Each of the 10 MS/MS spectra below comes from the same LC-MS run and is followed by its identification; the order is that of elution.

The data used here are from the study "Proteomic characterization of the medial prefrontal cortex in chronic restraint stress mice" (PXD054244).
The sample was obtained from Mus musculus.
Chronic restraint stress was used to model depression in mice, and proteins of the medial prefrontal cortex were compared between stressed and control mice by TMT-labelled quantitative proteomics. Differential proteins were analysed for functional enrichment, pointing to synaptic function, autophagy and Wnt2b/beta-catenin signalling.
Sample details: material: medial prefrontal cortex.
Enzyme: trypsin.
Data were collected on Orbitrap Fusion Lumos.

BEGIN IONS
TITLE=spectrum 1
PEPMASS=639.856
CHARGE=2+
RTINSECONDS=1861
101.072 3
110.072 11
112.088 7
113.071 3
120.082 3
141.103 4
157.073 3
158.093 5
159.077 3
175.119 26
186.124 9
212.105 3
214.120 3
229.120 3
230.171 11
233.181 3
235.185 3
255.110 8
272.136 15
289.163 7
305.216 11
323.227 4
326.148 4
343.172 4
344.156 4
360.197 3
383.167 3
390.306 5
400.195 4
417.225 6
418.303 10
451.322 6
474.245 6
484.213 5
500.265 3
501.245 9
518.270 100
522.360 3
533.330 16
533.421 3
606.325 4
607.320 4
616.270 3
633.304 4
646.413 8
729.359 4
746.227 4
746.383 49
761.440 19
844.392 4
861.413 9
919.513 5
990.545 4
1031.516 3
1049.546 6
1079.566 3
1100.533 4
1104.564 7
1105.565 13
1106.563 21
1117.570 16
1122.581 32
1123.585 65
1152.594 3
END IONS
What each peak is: R-NH3 immonium at 112.088, y1-NH3 at 158.093, internal-TG at 159.077, y1 at 175.119, internal-DL at 229.120, y2-NH3 at 272.136, y2 at 289.163, tag ion at 305.216, y3-NH3 at 343.172, internal-TGAN at 344.156, y3 at 360.197, a1 at 390.306, y4-NH3 at 400.195, y4 at 417.225, b1 at 418.303, y5-H2O at 500.265, y5-NH3 at 501.245, y5 at 518.270, b2 at 533.330, y6-NH3 at 616.270, y6 at 633.304, b3 at 646.413, y7-NH3 at 729.359, y7 at 746.383, b4 at 761.440, y8-NH3 at 844.392, y8 at 861.413, b6 at 919.513, b7 at 990.545
Possible identities:
- [+304.2071]-IDLDTGANR | very strong
Elemental formula: C47[13C]7H92N14[15N]2O19
Calculated mass: 1277.6900 Da
Backbone bonds with an ion: 8 of 8

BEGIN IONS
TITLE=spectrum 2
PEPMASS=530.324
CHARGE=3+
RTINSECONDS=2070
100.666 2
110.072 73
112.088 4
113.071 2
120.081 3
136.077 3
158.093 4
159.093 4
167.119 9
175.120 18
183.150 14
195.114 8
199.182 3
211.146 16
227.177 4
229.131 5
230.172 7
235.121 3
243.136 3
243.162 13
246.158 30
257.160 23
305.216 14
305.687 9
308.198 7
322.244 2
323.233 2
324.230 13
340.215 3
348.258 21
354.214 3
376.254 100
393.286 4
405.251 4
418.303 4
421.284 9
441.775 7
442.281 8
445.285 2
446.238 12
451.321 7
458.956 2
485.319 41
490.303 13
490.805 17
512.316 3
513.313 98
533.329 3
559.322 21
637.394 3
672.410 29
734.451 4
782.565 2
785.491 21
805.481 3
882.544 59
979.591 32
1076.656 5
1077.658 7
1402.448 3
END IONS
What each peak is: H immonium at 110.072, R-NH3 immonium at 112.088, y1-NH3 at 158.093, internal-PP-CO at 167.119, y1 at 175.120, internal-PL-CO at 183.150, internal-PP at 195.114, internal-LL-CO at 199.182, internal-PL at 211.146, internal-LL at 227.177, y2-NH3 at 229.131, internal-HP at 235.121, y2 at 246.158, b2²⁺ at 257.160, tag ion at 305.216, b3²⁺ at 305.687, internal-PPL at 308.198, internal-PLL at 324.230, a1 at 348.258, b4²⁺ at 354.214, b1 at 376.254, internal-PPPL at 405.251, internal-PPLL at 421.284, y8²⁺ at 441.775, y4 at 446.238, a2 at 485.319, y9²⁺ at 490.303, b2 at 513.313, y5 at 559.322, internal-PLLLAE at 637.394, y6 at 672.410, y7 at 785.491, y8 at 882.544, y9 at 979.591, y10 at 1076.656, y10+i at 1077.658
Possible identities:
- [+304.2071]-AHPPPLLLAEAR | very strong
Elemental formula: C67[13C]7H122N18[15N]2O18
Calculated mass: 1587.9422 Da
Backbone bonds with an ion: 10 of 11

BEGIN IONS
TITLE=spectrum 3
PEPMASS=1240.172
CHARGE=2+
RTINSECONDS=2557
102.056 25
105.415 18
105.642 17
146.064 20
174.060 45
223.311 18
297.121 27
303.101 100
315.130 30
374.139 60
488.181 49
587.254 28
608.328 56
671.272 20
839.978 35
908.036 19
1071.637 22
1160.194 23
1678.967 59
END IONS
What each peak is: E immonium at 102.056, a1 at 146.064, b1 at 174.060, internal-EAN-H2O at 297.121, b2 at 303.101, internal-EAN at 315.130, b3 at 374.139, b4 at 488.181, b5 at 587.254, y6 at 608.328, b6-NH3 at 671.272, y12²⁺ at 839.978, internal-PIWQNK[+304.2071] at 1071.637, y12 at 1678.967
Possible identities:
- [+42.0106]-MEANVTIPIWQNK[+304.2071]PHGAAR | strong
Elemental formula: C104[13C]7H176N30[15N]2O30S
Calculated mass: 2478.3126 Da
Backbone bonds with an ion: 7 of 18

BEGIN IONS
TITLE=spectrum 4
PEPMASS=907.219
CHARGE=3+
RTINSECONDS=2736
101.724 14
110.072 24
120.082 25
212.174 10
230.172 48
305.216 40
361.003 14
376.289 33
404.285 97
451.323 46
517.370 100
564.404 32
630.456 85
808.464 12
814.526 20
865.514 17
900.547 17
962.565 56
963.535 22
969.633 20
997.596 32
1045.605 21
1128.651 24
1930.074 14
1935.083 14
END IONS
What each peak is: tag ion at 305.216, a1 at 376.289, b1 at 404.285, y1 at 451.323, b2 at 517.370, y2 at 564.404, b3 at 630.456, y4 at 808.464, y5 at 865.514, internal-PGK[+304.2071]ELA at 900.547, y6 at 962.565, y14²⁺ at 1045.605
Possible identities:
- [+304.2071]-VILPPGK[+304.2071]ELAMPGEDLK[+304.2071] | strong
Elemental formula: C106[13C]21H214N22[15N]6O33S
Calculated mass: 2718.6175 Da
Backbone bonds with an ion: 8 of 16

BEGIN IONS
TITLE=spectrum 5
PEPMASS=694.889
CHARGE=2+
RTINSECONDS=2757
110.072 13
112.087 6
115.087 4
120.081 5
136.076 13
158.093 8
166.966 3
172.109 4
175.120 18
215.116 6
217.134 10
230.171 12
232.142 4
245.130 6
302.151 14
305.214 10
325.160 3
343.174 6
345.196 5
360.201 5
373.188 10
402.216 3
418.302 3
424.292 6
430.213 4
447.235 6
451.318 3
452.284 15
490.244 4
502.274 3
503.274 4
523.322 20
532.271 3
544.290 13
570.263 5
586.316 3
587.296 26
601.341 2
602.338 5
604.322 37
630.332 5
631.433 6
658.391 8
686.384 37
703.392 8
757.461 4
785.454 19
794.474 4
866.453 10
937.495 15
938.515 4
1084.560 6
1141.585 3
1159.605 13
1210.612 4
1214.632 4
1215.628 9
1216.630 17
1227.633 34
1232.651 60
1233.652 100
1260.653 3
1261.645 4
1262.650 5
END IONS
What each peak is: R-NH3 immonium at 112.087, F immonium at 120.081, Y immonium at 136.076, y1-NH3 at 158.093, y1 at 175.120, y2-NH3 at 215.116, y2 at 232.142, internal-PFG at 302.151, tag ion at 305.214, y4-NH3 at 343.174, y4 at 360.201, internal-PFGA at 373.188, a1 at 424.292, internal-PFGAG at 430.213, b1 at 452.284, y5-NH3 at 490.244, b2 at 523.322, y6-NH3 at 587.296, y6 at 604.322, a3 at 658.391, b3 at 686.384, y7 at 703.392, a4 at 757.461, b4 at 785.454, y8 at 866.453, y9 at 937.495
Possible identities:
- [+304.2071]-FAYVPFGAGR | very strong
Elemental formula: C61[13C]7H98N14[15N]2O15
Calculated mass: 1387.7573 Da
Backbone bonds with an ion: 7 of 9

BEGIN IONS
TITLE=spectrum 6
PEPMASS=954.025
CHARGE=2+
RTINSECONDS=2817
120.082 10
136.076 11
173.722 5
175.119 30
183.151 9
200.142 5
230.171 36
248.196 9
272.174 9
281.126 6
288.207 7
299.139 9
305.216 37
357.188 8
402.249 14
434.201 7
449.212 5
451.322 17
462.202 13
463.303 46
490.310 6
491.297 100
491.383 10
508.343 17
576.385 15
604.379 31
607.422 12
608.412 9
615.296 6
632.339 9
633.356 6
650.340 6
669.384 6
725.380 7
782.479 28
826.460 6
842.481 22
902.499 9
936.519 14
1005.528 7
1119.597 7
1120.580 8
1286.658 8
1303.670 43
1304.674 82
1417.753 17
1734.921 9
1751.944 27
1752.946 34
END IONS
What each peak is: Y immonium at 136.076, y1 at 175.119, internal-PSN-H2O at 281.126, y2 at 288.207, internal-PSN at 299.139, tag ion at 305.216, y3 at 402.249, internal-PSNY at 462.202, a1 at 463.303, b1 at 491.297, a2 at 576.385, b2 at 604.379, y5 at 632.339, y7 at 842.481, b5 at 902.499, y8 at 1005.528, y9 at 1119.597, y11-NH3 at 1286.658, y11 at 1303.670
Possible identities:
- [+304.2071]-WIPSNYPITENIR | very strong
Elemental formula: C82[13C]7H136N20[15N]2O24
Calculated mass: 1906.0273 Da
Backbone bonds with an ion: 9 of 12

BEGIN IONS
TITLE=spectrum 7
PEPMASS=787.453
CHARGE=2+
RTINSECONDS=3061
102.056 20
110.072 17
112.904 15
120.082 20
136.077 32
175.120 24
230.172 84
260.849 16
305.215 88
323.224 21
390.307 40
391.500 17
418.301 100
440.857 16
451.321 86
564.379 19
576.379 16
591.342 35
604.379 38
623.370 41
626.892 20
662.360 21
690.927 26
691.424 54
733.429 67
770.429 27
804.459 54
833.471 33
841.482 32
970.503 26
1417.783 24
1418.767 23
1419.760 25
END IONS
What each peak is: E immonium at 102.056, F immonium at 120.082, tag ion at 305.215, a1 at 390.307, b1 at 418.301, y1 at 451.321, a2 at 576.379, b2 at 604.379, y3 at 623.370, b3 at 733.429, y4 at 770.429, b4 at 804.459, y5 at 841.482, y6 at 970.503
Possible identities:
- [+304.2071]-LWEAFGDK[+304.2071] | very strong
Elemental formula: C62[13C]14H114N12[15N]4O19
Calculated mass: 1572.8797 Da
Backbone bonds with an ion: 6 of 7

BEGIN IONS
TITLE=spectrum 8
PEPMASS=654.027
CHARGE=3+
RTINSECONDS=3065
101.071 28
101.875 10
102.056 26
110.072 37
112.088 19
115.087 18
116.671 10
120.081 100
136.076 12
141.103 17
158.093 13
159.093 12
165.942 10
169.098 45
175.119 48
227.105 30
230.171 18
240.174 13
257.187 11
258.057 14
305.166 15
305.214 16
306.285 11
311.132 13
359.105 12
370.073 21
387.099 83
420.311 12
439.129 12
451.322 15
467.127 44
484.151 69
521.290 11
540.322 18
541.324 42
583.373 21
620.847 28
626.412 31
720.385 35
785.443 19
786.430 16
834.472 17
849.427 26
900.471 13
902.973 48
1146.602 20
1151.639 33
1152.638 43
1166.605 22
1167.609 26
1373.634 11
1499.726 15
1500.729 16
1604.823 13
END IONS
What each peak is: Q immonium at 101.071, E immonium at 102.056, R-NH3 immonium at 112.088, F immonium at 120.081, y1-NH3 at 158.093, W immonium at 159.093, y1 at 175.119, y2-NH3 at 305.166, tag ion at 305.214, y4 at 521.290, b7²⁺ at 620.847, y6 at 720.385, b4-NH3 at 834.472, y7 at 849.427, y10 at 1166.605, y10+i at 1167.609
Possible identities:
- [+304.2071]-RWFGFLEAQQAFR | very strong
Elemental formula: C87[13C]7H135N23[15N]2O21
Calculated mass: 1959.0440 Da
Backbone bonds with an ion: 5 of 12

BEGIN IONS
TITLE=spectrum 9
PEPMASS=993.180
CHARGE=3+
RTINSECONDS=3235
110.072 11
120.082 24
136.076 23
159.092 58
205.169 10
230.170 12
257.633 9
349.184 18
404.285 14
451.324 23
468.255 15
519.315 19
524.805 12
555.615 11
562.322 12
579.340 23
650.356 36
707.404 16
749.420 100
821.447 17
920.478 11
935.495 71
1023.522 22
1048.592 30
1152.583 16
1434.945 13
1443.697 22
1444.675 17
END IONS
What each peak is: H immonium at 110.072, Y immonium at 136.076, W immonium at 159.092, b1 at 404.285, b2 at 519.315, y5-NH3 at 562.322, y5 at 579.340, b3 at 650.356, y6 at 707.404, b4 at 749.420, y7 at 821.447, b5 at 935.495, y9 at 1023.522, b6 at 1048.592, y10 at 1152.583, y12 at 1443.697
Possible identities:
- [+304.2071]-VDMVWIVGGSSVYQEAMNQPGHLR | strong
Elemental formula: C125[13C]7H206N34[15N]2O38S2
Calculated mass: 2976.4911 Da
Backbone bonds with an ion: 12 of 23

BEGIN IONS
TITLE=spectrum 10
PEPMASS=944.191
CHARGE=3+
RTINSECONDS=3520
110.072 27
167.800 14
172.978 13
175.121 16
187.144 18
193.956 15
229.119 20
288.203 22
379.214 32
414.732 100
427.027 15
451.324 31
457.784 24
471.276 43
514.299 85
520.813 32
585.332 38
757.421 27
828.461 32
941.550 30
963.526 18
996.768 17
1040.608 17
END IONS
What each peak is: H immonium at 110.072, y1 at 175.121, internal-VE at 229.119, y2 at 288.203, b4²⁺ at 379.214, b5²⁺ at 414.732, b6²⁺ at 471.276, y4 at 514.299, b7²⁺ at 520.813, b8²⁺ at 585.332, b4 at 757.421, b5 at 828.461, b6 at 941.550, b7 at 1040.608
Possible identities:
- [+304.2071]-HLSDAIVEVEEALIQIHDPELR | strong
Elemental formula: C119[13C]7H205N31[15N]2O40
Calculated mass: 2829.5197 Da
Backbone bonds with an ion: 8 of 21